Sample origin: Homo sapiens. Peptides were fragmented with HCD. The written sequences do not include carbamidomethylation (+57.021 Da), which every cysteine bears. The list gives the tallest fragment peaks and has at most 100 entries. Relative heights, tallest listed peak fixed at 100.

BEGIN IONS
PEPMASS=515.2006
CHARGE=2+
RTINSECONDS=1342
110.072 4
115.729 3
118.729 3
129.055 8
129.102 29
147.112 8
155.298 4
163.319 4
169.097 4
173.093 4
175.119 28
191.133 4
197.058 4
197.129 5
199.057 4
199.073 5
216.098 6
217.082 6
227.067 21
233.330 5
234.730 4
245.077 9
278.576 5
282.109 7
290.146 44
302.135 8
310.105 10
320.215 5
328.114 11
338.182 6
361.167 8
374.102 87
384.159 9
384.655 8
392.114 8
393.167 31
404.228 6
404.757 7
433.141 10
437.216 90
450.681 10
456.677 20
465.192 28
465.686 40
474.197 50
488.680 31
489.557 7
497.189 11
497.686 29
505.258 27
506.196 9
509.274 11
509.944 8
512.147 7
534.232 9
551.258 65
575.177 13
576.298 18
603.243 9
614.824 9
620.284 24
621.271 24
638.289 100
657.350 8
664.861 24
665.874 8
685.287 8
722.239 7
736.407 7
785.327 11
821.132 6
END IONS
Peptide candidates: {"EDM(ox)SNFDR": 0.99}
Chemical formula: C40H60N12O18S
Intensity explained: 51%
Source protein: Prostaglandin E synthase 3 (PTGES3, Q15185)
Location: 115-122
Protein's organism: Homo sapiens
Fragment assignments:
175.119	y1
290.146	y2
437.216	y3
551.258	y4
638.289	y5
785.327	y6
393.167	y6 2+
450.681	y7 2+
245.077	b2
392.114	b3
534.232	y4-NH3
620.284	y5-H2O
361.167	y6-CH4SO 2+
384.159	y6-H2O 2+
384.655	y6-NH3 2+
227.067	b2-H2O
328.114	b3-CH4SO
374.102	b3-H2O
575.177	b5-H2O
217.082	a2
506.196	p-H2O 2+